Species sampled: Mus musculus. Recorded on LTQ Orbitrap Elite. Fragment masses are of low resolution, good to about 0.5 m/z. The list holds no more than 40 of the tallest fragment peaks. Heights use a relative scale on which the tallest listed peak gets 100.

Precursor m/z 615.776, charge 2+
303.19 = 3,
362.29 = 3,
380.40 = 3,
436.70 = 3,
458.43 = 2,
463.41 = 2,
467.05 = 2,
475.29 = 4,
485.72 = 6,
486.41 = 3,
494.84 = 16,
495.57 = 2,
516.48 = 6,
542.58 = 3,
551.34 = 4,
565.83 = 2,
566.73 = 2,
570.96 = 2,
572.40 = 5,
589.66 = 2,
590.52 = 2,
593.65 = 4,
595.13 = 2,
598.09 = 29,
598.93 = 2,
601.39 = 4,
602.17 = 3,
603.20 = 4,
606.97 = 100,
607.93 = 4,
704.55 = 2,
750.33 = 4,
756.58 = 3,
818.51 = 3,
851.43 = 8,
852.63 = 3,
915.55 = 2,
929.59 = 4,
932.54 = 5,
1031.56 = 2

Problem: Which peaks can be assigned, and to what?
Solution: 362.29 b3-H2O; 380.40 b3; 463.41 b4-H2O; 475.29 y4; 494.84 y8^2+; 551.34 y9^2+; 572.40 y5-H2O; 606.97 precursor-H2O^2+; 750.33 y6; 851.43 y7; 852.63 y7 iso1

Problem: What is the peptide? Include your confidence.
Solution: ELHTC[Carbamidomethyl]DVNDK - firm

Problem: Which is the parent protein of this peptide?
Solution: DBH-like monooxygenase protein 1 (Moxd1, Q9CXI3), residues 125 to 134.

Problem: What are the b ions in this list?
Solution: b3.

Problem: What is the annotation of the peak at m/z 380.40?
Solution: m/z 380.40 is b3: the first 3 residues (ELH), charge 1+.

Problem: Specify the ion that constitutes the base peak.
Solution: The ion at m/z 606.97 is precursor-H2O^2+, corresponding to the whole peptide after loss of water.